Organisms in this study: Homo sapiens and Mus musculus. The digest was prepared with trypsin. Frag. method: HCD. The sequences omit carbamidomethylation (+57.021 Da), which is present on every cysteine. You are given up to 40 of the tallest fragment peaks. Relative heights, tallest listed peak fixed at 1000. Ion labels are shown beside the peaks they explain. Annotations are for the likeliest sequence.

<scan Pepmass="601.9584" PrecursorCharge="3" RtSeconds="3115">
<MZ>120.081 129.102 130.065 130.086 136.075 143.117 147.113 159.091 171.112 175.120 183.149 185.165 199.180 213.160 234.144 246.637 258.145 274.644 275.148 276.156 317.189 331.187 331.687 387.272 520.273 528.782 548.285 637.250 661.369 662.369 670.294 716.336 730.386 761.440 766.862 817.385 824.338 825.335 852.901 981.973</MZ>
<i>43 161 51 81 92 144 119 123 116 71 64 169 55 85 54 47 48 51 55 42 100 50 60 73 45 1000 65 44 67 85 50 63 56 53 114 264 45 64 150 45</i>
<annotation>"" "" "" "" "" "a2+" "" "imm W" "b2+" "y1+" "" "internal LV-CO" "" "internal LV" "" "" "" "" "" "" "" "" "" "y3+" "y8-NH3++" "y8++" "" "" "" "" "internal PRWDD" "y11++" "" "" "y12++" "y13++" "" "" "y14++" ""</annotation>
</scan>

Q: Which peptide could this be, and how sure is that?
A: VATTEMDPRWDDLVR [almost certain]

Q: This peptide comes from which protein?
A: EPM2A-interacting protein 1 (Epm2aip1, Q8VEH5, Mus musculus), residues 587 to 601.

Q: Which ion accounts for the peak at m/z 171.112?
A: m/z 171.112 represents b2+, namely the first 2 residues (VA), charge 1+.